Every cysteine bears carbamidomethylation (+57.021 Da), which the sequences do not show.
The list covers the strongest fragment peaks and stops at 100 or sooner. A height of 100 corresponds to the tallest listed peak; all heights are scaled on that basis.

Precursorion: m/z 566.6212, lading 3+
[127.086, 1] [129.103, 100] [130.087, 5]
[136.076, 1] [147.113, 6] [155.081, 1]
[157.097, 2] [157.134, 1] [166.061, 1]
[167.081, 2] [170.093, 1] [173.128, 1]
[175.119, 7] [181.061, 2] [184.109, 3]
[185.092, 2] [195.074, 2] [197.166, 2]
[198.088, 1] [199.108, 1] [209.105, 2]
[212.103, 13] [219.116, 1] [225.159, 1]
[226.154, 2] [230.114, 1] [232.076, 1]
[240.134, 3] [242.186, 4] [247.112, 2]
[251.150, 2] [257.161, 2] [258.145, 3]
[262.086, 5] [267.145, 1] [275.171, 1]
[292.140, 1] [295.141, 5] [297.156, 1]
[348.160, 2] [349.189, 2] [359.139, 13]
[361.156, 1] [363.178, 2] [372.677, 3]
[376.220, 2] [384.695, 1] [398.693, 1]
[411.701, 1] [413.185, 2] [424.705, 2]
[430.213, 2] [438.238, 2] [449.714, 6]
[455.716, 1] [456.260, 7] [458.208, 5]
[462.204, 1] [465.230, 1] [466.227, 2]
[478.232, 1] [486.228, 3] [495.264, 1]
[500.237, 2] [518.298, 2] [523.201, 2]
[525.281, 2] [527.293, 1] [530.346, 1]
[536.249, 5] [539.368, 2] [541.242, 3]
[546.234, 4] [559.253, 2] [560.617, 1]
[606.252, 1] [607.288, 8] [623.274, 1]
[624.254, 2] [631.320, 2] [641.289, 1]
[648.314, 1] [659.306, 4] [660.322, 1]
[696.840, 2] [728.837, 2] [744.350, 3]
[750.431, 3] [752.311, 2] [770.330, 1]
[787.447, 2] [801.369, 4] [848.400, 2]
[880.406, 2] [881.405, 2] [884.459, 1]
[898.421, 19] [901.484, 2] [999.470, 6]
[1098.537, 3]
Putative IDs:
1. LKPNM[+15.9949]VTPGHACTQK, probability 0.99
Mods: oxidation on M5
Molecular formula: C71H120N22O22S2
Calculated monoisotopic mass: 1696.8389 Da
Matched intensity: 62%
Species: Homo sapiens
Neutral mass: 1696.842 Da
Ion assignments:
129.103 → y(1)-18
898.421 → y(8)
359.139 → int(PNM[+15.9949])
607.288 → y(5)
999.470 → y(9)
449.714 → y(8)^2+
147.113 → y(1)
130.087 → y(1)-17
295.141 → y(5)-18^2+
536.249 → y(4)
458.208 → int(PNM[+15.9949]V)
242.186 → b(2)
801.369 → y(7)
372.677 → y(6)^2+
258.145 → y(2)-17
1098.537 → y(10)
744.350 → y(6)
486.228 → y(13)^3+
559.253 → int(PNM[+15.9949]VT)
363.178 → int(PGHA)
728.837 → y(13)^2+
500.237 → y(9)^2+
376.220 → y(3)
257.161 → y(2)-18
881.405 → y(8)-18 13C
696.840 → y(13)-64^2+
880.406 → y(8)-18
624.254 → int(PGHACT)
348.160 → int(M[+15.9949]VT)
361.156 → int(NM[+15.9949]V)
275.171 → y(2)
292.140 → int(PGH)
225.159 → b(2)-17
560.617 → precursor-18^3+
462.204 → int(NM[+15.9949]VT)

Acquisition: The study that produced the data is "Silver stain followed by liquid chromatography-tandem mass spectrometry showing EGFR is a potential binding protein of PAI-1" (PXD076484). Sample source (organism): Homo sapiens. Sample details: strain: Panc-1; material: pancreatic ductal adenocarcinoma cells; treatment: pull-down with bait Flag-PAI-1; extract: anti-Flag immunoprecipitate. Digestion enzyme: trypsin. The peptide ions were fragmented by HCD; the mass spectrometer was Q Exactive Plus.